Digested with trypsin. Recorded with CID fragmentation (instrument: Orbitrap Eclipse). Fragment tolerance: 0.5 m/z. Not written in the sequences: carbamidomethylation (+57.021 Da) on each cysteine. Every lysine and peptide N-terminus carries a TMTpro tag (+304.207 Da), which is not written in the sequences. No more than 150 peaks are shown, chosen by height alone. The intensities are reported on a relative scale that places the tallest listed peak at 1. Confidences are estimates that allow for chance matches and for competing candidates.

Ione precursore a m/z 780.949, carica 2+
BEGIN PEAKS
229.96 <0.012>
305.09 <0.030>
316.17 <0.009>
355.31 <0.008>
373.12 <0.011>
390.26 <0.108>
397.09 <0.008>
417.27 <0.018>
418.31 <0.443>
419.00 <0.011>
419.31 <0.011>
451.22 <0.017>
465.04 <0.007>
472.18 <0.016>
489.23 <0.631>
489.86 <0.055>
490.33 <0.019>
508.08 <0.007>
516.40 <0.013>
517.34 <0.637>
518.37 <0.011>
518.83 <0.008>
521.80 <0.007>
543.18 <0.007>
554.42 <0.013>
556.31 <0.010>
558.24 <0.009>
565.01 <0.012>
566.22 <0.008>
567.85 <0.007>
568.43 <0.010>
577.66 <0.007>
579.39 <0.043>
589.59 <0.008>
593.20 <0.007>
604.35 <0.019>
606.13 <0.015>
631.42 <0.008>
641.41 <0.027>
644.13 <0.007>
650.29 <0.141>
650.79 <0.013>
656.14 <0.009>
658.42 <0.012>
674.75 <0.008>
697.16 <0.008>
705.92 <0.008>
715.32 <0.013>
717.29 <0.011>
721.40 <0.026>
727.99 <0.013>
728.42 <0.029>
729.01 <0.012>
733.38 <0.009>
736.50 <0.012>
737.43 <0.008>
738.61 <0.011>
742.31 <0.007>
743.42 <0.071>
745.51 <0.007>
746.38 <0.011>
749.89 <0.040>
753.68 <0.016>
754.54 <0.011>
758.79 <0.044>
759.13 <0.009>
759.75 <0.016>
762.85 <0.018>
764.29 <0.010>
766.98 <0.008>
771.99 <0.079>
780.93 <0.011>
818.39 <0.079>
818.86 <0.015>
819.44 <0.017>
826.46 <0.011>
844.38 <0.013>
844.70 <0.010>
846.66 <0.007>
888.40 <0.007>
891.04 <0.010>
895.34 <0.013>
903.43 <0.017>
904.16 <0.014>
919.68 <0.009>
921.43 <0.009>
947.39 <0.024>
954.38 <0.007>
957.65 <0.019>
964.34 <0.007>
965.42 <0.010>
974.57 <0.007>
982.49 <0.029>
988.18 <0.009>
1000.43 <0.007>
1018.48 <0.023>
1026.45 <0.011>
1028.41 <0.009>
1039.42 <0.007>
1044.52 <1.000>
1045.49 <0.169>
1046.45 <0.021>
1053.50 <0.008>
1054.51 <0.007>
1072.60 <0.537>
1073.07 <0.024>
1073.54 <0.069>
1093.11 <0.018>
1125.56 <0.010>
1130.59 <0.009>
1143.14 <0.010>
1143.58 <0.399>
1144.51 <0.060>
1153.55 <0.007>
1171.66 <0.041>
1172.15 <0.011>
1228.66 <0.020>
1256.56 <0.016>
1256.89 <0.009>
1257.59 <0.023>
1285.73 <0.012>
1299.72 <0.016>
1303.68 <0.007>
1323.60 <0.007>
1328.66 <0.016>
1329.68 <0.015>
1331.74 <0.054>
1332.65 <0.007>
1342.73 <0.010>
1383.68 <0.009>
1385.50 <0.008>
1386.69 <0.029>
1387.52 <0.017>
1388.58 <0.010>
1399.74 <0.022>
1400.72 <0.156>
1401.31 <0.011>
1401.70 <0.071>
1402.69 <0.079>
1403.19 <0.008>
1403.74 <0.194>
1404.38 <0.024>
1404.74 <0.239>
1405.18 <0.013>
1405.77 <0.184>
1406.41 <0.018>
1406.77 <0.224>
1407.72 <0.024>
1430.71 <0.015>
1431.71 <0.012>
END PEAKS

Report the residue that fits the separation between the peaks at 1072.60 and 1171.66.
The match is valine (V): gap 99.06, residue mass 99.07.

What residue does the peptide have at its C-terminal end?
That is arginine (R).

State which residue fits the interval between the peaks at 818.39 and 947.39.
The gap comes to 129.00. The residue that fits is glutamate (E), residue mass 129.04.

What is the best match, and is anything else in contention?
LVPETIDVGGTR
Chance of being right: 0.99

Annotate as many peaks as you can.
1044.52  y10
517.34  b2
489.23  y5
1072.60  b7
418.31  b1
1143.58  y11
1045.49  y10 13C
390.26  a1 or y4
818.39  y8
771.99  precursor-H2O++
743.42  b4
1144.51  y11 13C
1171.66  b8
1386.69  b11
947.39  y9
1228.66  b9
1387.52  b11 13C
518.37  b2 13C

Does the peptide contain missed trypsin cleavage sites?
No missed cleavages.

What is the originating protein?
cAMP-binding proteins-catabolite gene activator and regulatory subunit of cAMP-dependent protein kinase (KY5_5379, A0A291QFU9), residues 361 to 372.